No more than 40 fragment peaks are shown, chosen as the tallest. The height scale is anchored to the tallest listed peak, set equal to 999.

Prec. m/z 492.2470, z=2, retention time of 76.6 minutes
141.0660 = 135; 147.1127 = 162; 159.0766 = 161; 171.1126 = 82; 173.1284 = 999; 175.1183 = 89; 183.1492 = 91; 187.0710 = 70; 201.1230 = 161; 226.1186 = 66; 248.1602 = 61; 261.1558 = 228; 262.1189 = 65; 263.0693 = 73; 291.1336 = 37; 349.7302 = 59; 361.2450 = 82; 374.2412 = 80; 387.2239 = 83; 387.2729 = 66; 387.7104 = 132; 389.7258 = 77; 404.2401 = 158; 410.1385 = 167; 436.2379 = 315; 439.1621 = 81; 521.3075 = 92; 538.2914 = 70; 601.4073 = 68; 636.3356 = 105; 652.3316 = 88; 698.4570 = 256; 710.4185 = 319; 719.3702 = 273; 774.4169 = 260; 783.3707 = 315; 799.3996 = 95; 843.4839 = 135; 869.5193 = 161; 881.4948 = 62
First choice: TVM[Oxidation]DFLNK, 0.99
PTMs: oxidation on M3 | Elemental formula: C43H70N10O14S | Theoretical neutral mass: 982.4794 Da | Precursor mass error: +0.1 ppm | Bond coverage: 6 of 7 | Species: Bdellovibrio bacteriovorus | Stretches of unproven order: T1-V2
Peak labels: y1 +K (147.1127), y2 +N (261.1558), y3 +L (374.2412), y4 +F (521.3075), y5 +D (636.3356), y6 +M[Oxidation] (783.3707), b2 +TV (201.1230), y6-CH4SO (719.3702), a2 (173.1284), internal-M[Oxidation]DF (410.1385)

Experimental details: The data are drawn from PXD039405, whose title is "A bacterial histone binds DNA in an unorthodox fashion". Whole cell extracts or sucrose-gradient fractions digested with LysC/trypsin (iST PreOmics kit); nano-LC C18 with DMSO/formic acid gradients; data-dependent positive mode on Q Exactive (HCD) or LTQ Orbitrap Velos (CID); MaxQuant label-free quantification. Conditions of this sample: organism: Bdellovibrio bacteriovorus; material: cells; extract: whole cell extract; method: Q Exactive, HCD, 120 min gradient. Enzyme: trypsin. Note that fragmentation was by HCD.